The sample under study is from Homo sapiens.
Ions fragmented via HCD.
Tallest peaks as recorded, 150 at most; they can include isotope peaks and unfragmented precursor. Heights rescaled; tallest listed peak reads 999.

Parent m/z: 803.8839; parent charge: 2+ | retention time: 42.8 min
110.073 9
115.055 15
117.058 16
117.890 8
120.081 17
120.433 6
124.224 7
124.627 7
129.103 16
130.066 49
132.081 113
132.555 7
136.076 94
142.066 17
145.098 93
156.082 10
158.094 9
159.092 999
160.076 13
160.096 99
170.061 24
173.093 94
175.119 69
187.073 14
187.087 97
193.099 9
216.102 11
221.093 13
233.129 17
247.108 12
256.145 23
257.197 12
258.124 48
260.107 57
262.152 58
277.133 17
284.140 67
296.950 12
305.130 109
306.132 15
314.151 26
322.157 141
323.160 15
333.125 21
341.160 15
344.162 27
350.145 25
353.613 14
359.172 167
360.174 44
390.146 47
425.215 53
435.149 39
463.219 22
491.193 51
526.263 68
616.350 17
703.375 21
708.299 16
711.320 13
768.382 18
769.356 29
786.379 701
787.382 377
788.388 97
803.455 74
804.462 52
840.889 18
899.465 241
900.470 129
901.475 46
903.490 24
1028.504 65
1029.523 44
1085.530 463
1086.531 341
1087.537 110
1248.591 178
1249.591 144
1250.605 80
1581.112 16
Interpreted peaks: 136.08 [immonium Y], 145.10 [a2], 158.09 [y1-NH3], 159.09 [immonium W], 160.10 [immonium W iso1], 173.09 [b2], 175.12 [y1], 187.07 [int(GE)], 193.10 [int(YG-CO)], 221.09 [int(YG)], 258.12 [int(AW)], 262.15 [y2], 341.16 [b3-H2O], 359.17 [b3], 360.17 [b3 iso1], 425.22 [y3], 463.22 [int(YGEL)], 526.26 [y4], 708.30 [b6], 769.36 [y6-NH3], 786.38 [y6], 787.38 [y6 iso1], 788.39 [y6 iso2], 899.47 [y7], 900.47 [y7 iso1], 901.48 [y7 iso2], 1028.50 [y8], 1085.53 [y9], 1086.53 [y9 iso1], 1087.54 [y9 iso2], 1248.59 [y10], 1249.59 [y10 iso1], 1250.61 [y10 iso2]
Top hit: TAWYGELPYTYSR
Assignment confidence: very high, 99%
Close rivals: none found
Modifications: none
Matched intensity: 77%
From protein: Alpha-ketoglutarate-dependent dioxygenase alkB homolog 3 (ALKBH3, Q96Q83)
Taxon: Homo sapiens